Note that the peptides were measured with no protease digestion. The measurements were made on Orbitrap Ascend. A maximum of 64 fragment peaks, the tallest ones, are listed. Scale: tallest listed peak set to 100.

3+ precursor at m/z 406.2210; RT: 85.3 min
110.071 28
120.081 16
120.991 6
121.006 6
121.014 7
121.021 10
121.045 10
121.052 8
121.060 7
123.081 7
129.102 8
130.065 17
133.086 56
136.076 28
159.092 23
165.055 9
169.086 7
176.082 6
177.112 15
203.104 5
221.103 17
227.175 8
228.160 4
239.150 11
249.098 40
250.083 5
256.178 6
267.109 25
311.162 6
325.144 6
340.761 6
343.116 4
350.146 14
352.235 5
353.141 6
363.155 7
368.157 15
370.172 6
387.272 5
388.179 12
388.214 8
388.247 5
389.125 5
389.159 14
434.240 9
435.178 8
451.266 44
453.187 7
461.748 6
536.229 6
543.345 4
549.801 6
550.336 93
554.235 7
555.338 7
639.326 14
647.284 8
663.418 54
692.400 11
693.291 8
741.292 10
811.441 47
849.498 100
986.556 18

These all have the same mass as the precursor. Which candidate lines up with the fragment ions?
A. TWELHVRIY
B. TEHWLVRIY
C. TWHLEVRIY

Option B: TEHWLVRIY. The number of matched b and y ions is 3 for A, 8 for B and 3 for C.

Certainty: very high, 99%
Peak identities: 110.07 immonium H | 136.08 immonium Y | 159.09 immonium W | 203.10 a2 | 249.10 int(EH-H2O) | 256.18 int(VR) | 267.11 int(EH) | 350.15 b3-H2O | 368.16 b3 | 434.24 y3-NH3 | 435.18 int(EHW-H2O) | 451.27 y3 | 453.19 int(EHW) | 461.75 b7^2+ | 536.23 b4-H2O | 550.34 y4 | 554.24 b4 | 555.34 int(WLVR) | 663.42 y5 | 849.50 y6 | 986.56 y7